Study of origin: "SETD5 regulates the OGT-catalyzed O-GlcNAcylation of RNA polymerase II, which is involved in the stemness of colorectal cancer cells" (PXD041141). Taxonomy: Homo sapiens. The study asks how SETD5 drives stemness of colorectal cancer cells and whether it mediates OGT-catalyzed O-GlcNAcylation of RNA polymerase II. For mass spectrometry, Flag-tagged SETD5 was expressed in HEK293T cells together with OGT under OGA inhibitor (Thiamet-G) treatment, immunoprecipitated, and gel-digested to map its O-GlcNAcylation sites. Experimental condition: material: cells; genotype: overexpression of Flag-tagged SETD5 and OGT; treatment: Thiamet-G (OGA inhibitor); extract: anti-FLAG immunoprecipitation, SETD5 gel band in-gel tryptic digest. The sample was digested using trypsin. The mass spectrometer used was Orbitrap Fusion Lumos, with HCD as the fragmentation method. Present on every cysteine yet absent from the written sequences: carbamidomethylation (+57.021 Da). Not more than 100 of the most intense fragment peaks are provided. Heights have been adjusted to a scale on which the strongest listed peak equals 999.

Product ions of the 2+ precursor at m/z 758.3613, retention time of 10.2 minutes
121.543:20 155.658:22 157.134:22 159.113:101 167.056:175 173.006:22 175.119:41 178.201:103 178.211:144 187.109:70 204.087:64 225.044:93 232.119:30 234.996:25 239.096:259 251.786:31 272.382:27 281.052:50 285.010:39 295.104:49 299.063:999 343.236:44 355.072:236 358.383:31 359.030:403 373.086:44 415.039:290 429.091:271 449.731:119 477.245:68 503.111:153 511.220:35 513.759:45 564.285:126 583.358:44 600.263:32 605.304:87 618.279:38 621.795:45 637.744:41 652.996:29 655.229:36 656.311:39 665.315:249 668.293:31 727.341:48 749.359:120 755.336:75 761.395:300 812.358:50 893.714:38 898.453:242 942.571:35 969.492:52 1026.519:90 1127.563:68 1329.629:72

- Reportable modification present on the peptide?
  No modifications to list.

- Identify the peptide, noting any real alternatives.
    SVSDTGAHGVQGSSAR 0.99

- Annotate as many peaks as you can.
  159.113	a2
175.119	y1
187.109	b2
449.731	y9++
477.245	y5
513.759	y11++
564.285	y12++
600.263	b7-H2O
605.304	y6
618.279	b7
621.795	y13++
656.311	y14-H2O++
665.315	y14++
727.341	a8
749.359	p-H2O++
755.336	b8
761.395	y8
812.358	b9
898.453	y9
969.492	y10
1026.519	y11
1127.563	y12
1329.629	y14

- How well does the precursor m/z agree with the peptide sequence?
  The computed m/z is 758.3609; the error is therefore +0.5 ppm.

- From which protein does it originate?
  Histone-lysine N-methyltransferase SETD5 (SETD5, Q9C0A6), residues 1106 to 1121.